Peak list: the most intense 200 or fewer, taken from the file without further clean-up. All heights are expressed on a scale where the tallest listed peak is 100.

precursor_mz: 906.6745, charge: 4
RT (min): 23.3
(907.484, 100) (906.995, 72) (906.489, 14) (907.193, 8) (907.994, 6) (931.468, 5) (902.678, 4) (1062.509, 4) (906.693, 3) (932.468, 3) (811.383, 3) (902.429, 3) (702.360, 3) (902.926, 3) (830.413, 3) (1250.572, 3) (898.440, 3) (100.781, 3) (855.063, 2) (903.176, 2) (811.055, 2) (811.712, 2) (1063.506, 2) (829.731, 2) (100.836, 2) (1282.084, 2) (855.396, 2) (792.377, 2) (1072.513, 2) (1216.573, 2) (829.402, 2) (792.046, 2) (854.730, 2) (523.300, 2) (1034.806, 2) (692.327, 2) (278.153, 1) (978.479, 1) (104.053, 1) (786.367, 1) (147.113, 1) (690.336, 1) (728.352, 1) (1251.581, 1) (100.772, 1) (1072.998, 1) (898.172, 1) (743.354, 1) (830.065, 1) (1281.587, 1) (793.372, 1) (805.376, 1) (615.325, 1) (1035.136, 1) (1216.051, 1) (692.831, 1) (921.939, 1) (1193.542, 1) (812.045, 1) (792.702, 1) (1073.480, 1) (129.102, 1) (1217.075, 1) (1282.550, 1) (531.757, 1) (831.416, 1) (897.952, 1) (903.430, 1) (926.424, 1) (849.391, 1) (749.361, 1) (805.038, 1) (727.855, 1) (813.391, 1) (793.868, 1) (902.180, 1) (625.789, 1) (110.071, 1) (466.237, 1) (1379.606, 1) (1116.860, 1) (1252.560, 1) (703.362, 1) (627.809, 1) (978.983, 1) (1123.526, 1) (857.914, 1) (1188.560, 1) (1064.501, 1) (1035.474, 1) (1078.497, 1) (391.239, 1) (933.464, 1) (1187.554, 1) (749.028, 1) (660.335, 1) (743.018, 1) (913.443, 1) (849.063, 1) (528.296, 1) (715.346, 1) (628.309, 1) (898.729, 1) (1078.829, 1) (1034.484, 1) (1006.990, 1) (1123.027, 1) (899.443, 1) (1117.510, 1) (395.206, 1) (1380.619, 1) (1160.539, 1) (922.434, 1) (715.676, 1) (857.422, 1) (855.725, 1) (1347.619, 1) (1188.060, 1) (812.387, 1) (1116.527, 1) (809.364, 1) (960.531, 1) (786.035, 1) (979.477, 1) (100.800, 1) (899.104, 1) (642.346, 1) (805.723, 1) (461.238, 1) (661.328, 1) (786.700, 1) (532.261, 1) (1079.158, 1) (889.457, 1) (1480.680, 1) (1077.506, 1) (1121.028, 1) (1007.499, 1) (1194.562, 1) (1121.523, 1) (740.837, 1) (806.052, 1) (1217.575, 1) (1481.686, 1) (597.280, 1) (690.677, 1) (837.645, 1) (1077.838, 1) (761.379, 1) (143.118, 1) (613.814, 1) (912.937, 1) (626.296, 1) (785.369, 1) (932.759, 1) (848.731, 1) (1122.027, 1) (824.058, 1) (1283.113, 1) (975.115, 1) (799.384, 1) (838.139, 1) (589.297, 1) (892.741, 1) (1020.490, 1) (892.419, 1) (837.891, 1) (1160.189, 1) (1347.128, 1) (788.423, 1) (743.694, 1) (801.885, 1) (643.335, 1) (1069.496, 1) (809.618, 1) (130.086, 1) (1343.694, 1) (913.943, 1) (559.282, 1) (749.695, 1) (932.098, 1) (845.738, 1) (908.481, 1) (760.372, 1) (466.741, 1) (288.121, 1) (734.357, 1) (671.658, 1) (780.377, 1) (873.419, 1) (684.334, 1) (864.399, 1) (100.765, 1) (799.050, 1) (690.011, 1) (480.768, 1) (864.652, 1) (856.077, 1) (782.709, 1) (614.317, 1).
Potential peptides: {"GLSHKHQSQNHEAMKEIGMTEGMMTQSSHLMK": "confident"}
Formula: C148H243N47O49S5
Explained intensity: 30%
Observed mass: 3622.669 Da
Residues the ladder does not order: L2-H4, H6-Q7, S8-N10, M14-K15
Peak annotations:
* 104.053 = Imm-M
* 110.071 = Imm-H
* 129.102 = y1-H2O
* 130.086 = y1-NH3
* 143.118 = a2
* 147.113 = y1
* 278.153 = y2
* 288.121 = int. TEG
* 391.239 = y3
* 395.206 = b4
* 466.237 = y8 2+
* 466.741 = y8 2+ 13C
* 523.300 = b5
* 528.296 = y4
* 531.757 = y9 2+
* 532.261 = y9 2+ 13C
* 559.282 = b10 2+
* 597.280 = y10 2+
* 615.325 = y5
* 625.789 = y11 2+
* 626.296 = y11 2+ 13C
* 627.809 = b11 2+
* 628.309 = b11 2+ 13C
* 642.346 = b6-H2O
* 643.335 = b6-NH3
* 671.658 = b18 3+
* 692.327 = b12 2+
* 692.831 = b12 2+ 13C
* 702.360 = y6
* 703.362 = y6 13C
* 715.346 = b19 3+
* 715.676 = b19 3+ 13C
* 727.855 = b13 2+
* 728.352 = b13 2+ 13C
* 740.837 = y13 2+
* 749.028 = b20 3+
* 749.361 = b20 3+ 13C
* 749.695 = b20 3+ 13C2
* 788.423 = b7
* 792.046 = b21 3+
* 792.377 = b21 3+ 13C
* 811.055 = b22 3+
* 811.383 = b22 3+ 13C
* 811.712 = b22 3+ 13C2
* 812.045 = b22 3+ 13C3
* 813.391 = y7-NH3
* 830.413 = y7
* 831.416 = y7 13C
* 854.730 = b23 3+
* 855.063 = b23 3+ 13C
* 855.396 = b23 3+ 13C2
* 855.725 = b23 3+ 13C3
* 857.422 = b15 2+
* 892.419 = y31 4+
* 902.180 = precursor-H2O 4+
* 902.429 = precursor-NH3 4+
* 902.678 = precursor-NH3 4+ 13C
* 902.926 = precursor-NH3 4+ 13C2
* 903.176 = precursor-NH3 4+ 13C3
* 912.937 = b16-H2O 2+
* 913.443 = y8-H2O
* 921.939 = b16 2+
* 922.434 = b16 2+ 13C
* 931.468 = y8
* 932.098 = b25 3+
* 932.468 = y8 13C
* 933.464 = y8 13C2
* 978.479 = b17 2+
* 978.983 = b17 2+ 13C
* 979.477 = b17 2+ 13C2
* 1006.990 = b18 2+
* 1007.499 = b18 2+ 13C
* 1062.509 = y9
* 1063.506 = y9 13C
* 1064.501 = y9 13C2
* 1072.513 = b19 2+
* 1078.497 = b29 3+
* 1078.829 = b29 3+ 13C
* 1079.158 = b29 3+ 13C2
* 1121.028 = y20 2+
* 1121.523 = y20 2+ 13C
* 1122.027 = y20 2+ 13C2
* 1123.027 = b20 2+
* 1123.526 = b20 2+ 13C
* 1187.554 = b21 2+
* 1188.060 = b21 2+ 13C
* 1188.560 = b21 2+ 13C2
* 1193.542 = y10
* 1216.051 = b22 2+
* 1250.572 = y11
* 1251.581 = y11 13C
* 1281.587 = b23 2+
* 1282.084 = b23 2+ 13C
* 1347.128 = b24 2+
* 1347.619 = b24 2+ 13C
* 1379.606 = y12
* 1380.619 = y12 13C
* 1480.680 = y13
* 1481.686 = y13 13C

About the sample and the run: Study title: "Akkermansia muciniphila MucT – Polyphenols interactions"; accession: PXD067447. The material is from Akkermansia muciniphila ATCC BAA-835. Sample conditions: strain: MucT (ATCC BAA-835); material: cells; medium: basal medium; treatment: vehicle control; time: 21 h. Protease for the digest: trypsin. Instrument: Orbitrap Exploris 480; fragmentation: HCD.